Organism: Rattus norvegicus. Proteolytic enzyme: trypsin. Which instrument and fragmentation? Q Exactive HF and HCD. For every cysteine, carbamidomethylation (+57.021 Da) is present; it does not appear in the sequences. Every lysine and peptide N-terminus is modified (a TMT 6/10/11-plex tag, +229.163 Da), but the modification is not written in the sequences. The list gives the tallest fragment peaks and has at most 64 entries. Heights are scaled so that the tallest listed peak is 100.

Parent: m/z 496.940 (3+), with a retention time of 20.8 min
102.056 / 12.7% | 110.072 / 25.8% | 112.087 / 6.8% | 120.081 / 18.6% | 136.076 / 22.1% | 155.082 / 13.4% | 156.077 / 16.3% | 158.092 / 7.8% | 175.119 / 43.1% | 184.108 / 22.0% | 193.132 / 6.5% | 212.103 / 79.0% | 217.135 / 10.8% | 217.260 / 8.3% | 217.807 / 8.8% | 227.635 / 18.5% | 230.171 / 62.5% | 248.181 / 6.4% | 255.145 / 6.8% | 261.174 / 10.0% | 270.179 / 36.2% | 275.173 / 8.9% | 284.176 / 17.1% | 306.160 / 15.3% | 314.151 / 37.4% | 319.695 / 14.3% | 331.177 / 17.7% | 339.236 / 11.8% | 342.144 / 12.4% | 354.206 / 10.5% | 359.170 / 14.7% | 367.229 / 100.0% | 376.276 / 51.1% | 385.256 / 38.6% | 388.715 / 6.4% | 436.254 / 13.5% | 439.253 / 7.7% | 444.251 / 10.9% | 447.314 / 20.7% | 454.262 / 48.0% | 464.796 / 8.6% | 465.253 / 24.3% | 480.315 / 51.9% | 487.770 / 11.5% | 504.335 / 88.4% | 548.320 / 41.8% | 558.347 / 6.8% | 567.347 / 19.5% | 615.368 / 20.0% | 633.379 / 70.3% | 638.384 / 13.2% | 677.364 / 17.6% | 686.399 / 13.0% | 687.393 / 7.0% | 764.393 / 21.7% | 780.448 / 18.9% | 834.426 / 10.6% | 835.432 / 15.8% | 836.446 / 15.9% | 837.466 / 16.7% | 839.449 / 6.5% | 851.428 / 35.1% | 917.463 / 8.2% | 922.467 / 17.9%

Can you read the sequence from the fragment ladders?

With m/z 496.940 and charge 3+, the precursor has a neutral mass of 1487.798 Da.

From the C-terminus, the y series, with water plus one proton (19.018) as its origin:
y1 175.119: +156.101 = R
y3 385.256: +210.137 = a mass that would fit L/I + P
y4 548.320: +163.064 = Y
y5 677.364: +129.044 = E
y6 764.393: +87.029 = S
y7 851.428: +87.035 = S
y8 922.467: +71.039 = A
From the last y ion up to MH+: 566.34 = a stretch of undetermined residues

The b series is read from the N-terminus and starts from a proton (1.007):
b1 367.229: +366.222 = H with the terminal +229.16
b2 454.262: +87.033 = S
b3 567.347: +113.085 = L/I
b4 638.384: +71.037 = A

So far the sequence reads HSLASSEY(210.137 Da)R, with masses in place of the unread parts. I and L are not distinguished.

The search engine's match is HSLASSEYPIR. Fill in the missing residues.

Gap 210.137 -> PI (210.137)
The whole peptide comes to 1487.794 Da, against 1487.798 measured.

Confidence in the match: very strong
Annotated peaks: immonium E 102.06 | immonium H 110.07 | immonium R-NH3 112.09 | immonium Y 136.08 | y1-NH3 158.09 | y1 175.12 | y3^2 193.13 | b2^2 227.64 | tag ion 230.17 | b3-H2O^2 275.17 | b3^2 284.18 | b4^2 319.70 | a1 339.24 | b5-H2O^2 354.21 | b1 367.23 | y3 385.26 | b2-H2O 436.25 | b2 454.26 | y4 548.32 | b3 567.35 | b4 638.38 | y5 677.36 | y6 764.39 | y7 851.43 | y8 922.47